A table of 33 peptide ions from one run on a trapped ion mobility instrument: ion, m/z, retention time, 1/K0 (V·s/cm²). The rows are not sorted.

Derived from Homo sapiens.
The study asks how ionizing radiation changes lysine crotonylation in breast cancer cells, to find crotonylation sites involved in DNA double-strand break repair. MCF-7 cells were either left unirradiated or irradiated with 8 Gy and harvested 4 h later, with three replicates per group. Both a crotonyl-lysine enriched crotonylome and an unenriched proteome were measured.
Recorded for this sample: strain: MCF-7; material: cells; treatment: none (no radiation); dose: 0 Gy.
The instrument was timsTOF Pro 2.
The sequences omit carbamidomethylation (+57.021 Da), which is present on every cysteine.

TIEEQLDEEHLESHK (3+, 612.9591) RT 17.2 min; 1/K0 = 0.857
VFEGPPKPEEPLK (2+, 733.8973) RT 22.0 min; 1/K0 = 1.026
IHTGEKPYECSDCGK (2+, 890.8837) RT 4.3 min; 1/K0 = 1.045
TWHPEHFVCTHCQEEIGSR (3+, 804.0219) RT 18.8 min; 1/K0 = 0.990
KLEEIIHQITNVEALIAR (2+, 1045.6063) RT 76.5 min; 1/K0 = 1.283
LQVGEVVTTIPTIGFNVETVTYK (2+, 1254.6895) RT 80.0 min; 1/K0 = 1.331
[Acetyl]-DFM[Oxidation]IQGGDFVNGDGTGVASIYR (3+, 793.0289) RT 57.3 min; 1/K0 = 0.909
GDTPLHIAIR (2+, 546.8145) RT 24.6 min; 1/K0 = 0.917
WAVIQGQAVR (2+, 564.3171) RT 26.1 min; 1/K0 = 0.876
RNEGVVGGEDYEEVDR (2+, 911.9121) RT 14.7 min; 1/K0 = 1.089
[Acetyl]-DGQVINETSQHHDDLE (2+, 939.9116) RT 25.8 min; 1/K0 = 1.130
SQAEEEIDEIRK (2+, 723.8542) RT 13.9 min; 1/K0 = 0.999
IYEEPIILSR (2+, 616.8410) RT 40.4 min; 1/K0 = 0.924
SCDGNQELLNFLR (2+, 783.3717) RT 59.8 min; 1/K0 = 1.038
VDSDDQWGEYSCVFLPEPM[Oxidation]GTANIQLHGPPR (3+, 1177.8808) RT 67.4 min; 1/K0 = 1.088
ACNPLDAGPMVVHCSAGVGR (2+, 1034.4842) RT 35.2 min; 1/K0 = 1.216
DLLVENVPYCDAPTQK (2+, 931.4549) RT 46.5 min; 1/K0 = 1.144
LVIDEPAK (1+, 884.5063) RT 15.2 min; 1/K0 = 1.171
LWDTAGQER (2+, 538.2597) RT 31.8 min; 1/K0 = 0.864
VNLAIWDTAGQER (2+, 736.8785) RT 47.1 min; 1/K0 = 1.016
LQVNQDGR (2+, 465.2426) RT 3.4 min; 1/K0 = 0.792
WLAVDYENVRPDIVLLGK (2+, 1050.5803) RT 73.0 min; 1/K0 = 1.251
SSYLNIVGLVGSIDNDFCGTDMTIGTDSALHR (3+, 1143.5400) RT 84.5 min; 1/K0 = 1.087
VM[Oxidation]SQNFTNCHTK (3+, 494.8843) RT 3.2 min; 1/K0 = 0.801
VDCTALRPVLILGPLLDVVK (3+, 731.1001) RT 85.2 min; 1/K0 = 0.926
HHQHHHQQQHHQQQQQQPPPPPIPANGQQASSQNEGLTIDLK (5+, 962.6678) RT 23.7 min; 1/K0 = 1.099
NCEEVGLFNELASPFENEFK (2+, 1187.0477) RT 82.2 min; 1/K0 = 1.239
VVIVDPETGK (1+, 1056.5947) RT 19.2 min; 1/K0 = 1.164
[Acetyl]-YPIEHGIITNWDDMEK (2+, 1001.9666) RT 64.8 min; 1/K0 = 1.183
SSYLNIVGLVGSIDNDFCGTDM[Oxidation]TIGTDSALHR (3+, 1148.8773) RT 82.7 min; 1/K0 = 1.103
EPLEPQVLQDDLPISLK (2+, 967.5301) RT 73.2 min; 1/K0 = 1.165
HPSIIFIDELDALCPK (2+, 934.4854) RT 74.4 min; 1/K0 = 1.193
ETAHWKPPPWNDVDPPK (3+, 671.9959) RT 31.7 min; 1/K0 = 0.852